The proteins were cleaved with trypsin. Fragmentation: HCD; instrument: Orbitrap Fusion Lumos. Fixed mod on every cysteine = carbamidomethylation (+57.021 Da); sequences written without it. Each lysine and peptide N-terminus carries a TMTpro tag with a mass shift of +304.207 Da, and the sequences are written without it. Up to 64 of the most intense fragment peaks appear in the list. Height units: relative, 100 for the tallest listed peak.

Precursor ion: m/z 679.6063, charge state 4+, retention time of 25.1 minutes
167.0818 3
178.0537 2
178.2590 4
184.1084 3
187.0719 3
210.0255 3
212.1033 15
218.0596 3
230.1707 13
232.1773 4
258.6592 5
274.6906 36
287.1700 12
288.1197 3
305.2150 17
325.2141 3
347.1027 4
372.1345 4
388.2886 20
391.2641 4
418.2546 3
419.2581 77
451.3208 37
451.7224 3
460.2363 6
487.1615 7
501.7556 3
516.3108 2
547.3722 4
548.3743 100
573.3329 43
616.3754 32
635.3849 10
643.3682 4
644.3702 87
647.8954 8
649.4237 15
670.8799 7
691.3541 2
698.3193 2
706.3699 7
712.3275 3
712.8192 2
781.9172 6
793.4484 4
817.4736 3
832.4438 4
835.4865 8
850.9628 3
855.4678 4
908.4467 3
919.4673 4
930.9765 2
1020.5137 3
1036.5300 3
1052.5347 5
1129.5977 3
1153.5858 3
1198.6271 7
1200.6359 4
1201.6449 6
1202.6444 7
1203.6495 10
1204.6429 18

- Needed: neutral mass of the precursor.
  M = (m/z − 1.00728) × 4 = 2714.396 Da.

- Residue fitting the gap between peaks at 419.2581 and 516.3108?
  The peaks are 97.0527 apart, matching proline (P) with residue mass 97.0528.

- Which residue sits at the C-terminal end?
  Lysine, symbol K.

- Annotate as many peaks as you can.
  451.3208: y1 +K
548.3743: y2 +P
274.6906: y2++
649.4237: y3 +T
325.2141: y3++
835.4865: y5 +GE
1052.5347: y7 +GC
1153.5858: y8 +T
793.4484: y9++ +K
850.9628: y10++ +D
930.9765: y11++ +C
1036.5300: y13++ +PN
691.3541: y13+++
419.2581: b1 +N
516.3108: b2 +P
573.3329: b3 +G
644.3702: b4 +A
855.4678: b6 +PN
781.9172: b9++ +CDK
832.4438: b10++ +T
817.4736: y5-H2O
391.2641: a1
616.3754: a4
184.1084: internal PN-CO
187.0719: internal GE
212.1033: internal PN
218.0596: internal GC
288.1197: internal GET
347.1027: internal CGE
372.1345: internal PNC
487.1615: internal PNCD
919.4673: internal PNCDK
1020.5137: internal PNCDKT
305.2150: tag ion

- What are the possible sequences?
  NPGAPNCDKTGCGETPK
Confidence: almost certain, 99%

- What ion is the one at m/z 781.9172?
  That's b9++ at m/z 781.9172, in other words the first 9 residues (NPGAPNCDK), charge 2+.

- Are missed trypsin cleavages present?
  The number of missed sites is 1: after K9.